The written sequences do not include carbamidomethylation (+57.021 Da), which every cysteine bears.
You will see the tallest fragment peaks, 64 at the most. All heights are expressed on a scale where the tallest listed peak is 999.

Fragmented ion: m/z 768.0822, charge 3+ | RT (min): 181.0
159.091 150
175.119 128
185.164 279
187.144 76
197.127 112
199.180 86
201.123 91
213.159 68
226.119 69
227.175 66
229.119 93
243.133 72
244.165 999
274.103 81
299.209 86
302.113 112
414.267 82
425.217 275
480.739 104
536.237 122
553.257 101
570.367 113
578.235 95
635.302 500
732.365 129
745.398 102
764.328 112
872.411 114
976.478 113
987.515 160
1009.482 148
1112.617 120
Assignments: y2+ +PK = 244.165 | y4+ +GI = 414.267 | y6+ +GV = 570.367 | y11+ = 1112.617 | b4+ = 536.237 | b5+ +V = 635.302 | b6+ +P = 732.365 | b8+ +PF = 976.478 | b2-H2O+ = 226.119 | int(VP) = 197.127 | int(LI-CO) = 199.180 | int(IS) = 201.123 | int(LI) = 227.175 | int(EV) = 229.119
Leading candidate: DKYEVPPFTISNDLIGVGIPK - 0.90
PTMs: none; Calculated mass: 2301.2256 Da; Intensity explained: 54%; Protein match: Probable binding protein component of ABC transporter (PA2204, Q9I1R3); Residues: 200-220; Taxon: Pseudomonas aeruginosa; Residues whose order the peaks leave open: D1-E4, P7-F8, T9-I10, S11-I15, G16-V17, G18-I19, P20-K21

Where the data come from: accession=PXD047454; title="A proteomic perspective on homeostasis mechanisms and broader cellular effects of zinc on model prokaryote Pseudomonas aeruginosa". The sample under study is from Pseudomonas aeruginosa PAO1. Recorded for this sample: material: cells; medium: M9 minimal medium; time: 16 h (mid-log phase). Enzyme used for proteolysis: trypsin. Note that the instrument was Q Exactive.